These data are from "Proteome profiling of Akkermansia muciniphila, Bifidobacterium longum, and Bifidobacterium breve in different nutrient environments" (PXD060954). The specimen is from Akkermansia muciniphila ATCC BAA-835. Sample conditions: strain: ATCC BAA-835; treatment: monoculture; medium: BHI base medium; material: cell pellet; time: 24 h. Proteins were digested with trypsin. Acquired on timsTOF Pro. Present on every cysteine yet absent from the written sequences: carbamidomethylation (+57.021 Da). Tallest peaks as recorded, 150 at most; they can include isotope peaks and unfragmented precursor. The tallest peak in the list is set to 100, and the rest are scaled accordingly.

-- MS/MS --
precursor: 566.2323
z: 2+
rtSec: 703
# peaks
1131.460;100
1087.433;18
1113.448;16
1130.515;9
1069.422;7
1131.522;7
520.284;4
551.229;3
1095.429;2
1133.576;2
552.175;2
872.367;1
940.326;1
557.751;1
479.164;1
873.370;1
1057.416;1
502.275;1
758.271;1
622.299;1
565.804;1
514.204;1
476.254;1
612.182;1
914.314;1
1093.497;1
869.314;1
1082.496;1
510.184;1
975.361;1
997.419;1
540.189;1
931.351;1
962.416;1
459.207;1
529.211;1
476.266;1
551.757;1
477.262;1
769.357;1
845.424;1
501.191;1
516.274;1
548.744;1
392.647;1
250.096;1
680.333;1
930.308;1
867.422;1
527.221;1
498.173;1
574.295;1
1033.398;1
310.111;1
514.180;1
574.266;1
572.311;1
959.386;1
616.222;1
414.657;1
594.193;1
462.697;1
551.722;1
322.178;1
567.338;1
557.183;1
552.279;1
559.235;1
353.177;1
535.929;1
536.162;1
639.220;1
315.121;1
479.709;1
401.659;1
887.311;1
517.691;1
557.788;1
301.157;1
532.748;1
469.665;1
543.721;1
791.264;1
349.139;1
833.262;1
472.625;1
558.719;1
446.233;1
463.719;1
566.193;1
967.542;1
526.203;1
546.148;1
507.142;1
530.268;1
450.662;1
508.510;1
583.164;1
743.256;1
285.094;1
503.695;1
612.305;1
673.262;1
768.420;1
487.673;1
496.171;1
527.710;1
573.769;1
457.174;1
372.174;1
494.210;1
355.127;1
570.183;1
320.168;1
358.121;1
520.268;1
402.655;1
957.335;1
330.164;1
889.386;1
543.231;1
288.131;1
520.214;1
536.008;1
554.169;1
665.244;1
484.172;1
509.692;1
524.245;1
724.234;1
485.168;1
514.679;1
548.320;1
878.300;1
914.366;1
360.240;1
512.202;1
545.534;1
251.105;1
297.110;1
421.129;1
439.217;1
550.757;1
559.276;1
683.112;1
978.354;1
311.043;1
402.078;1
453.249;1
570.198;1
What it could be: {"LSEEDPTFR, carrying a calcium ion in place of two protons (+37.947 Da) at an undetermined site": 0.40}
Fragment matches:
* 330.164 = b3
* 392.647 = y6-H2O++
* 401.659 = y6++
* 457.174 = y7-H2O++
* 459.207 = b4
* 502.275 = y4-H2O
* 509.692 = y8++
* 520.284 = y4
* 612.182 = b5
* 673.262 = y5
* 914.314 = y7-NH3
* 931.351 = y7
* 957.335 = b8
* 1131.460 = p